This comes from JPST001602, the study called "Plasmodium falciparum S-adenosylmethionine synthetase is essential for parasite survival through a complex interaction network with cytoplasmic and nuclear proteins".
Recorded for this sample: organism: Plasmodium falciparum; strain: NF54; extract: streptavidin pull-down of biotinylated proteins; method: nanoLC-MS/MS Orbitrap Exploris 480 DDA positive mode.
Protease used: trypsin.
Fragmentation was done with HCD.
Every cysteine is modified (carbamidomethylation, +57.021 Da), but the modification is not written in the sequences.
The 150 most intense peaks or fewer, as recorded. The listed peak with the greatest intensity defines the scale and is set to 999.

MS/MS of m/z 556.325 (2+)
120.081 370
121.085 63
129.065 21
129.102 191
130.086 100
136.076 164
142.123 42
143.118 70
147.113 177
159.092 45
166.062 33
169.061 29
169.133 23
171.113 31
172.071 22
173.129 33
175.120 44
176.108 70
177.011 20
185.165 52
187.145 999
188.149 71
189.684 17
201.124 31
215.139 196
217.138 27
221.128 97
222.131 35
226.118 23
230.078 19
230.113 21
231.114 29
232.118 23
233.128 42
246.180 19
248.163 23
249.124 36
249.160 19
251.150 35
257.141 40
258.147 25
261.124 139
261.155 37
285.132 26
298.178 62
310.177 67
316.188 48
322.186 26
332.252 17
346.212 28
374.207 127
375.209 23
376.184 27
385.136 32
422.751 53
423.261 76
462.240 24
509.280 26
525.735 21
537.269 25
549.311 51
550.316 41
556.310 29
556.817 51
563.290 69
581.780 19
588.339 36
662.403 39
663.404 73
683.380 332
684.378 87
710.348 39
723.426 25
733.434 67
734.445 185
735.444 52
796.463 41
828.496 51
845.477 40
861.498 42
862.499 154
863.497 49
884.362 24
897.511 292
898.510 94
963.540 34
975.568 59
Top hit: TITLPYIYK [high, 99%]
Chemical formula: C55H86N10O14; Calculated mass: 1110.6325 Da; Share of listed intensity explained: 53%; Bonds covered: 6 of 8; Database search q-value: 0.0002
Annotation:
147.11: y1
310.18: y2
423.26: y3
683.38: y5
796.46: y6
897.51: y7
215.14: b2
316.19: b3
129.10: y1-H2O
130.09: y1-NH3
298.18: b3-H2O
187.15: a2
233.13: internal PY-CO
261.12: internal PY
374.21: internal LPY
537.27: internal PYIY
136.08: immonium Y
188.15: a2 isotope
375.21: internal LPY isotope
684.38: y5 isotope
898.51: y7 isotope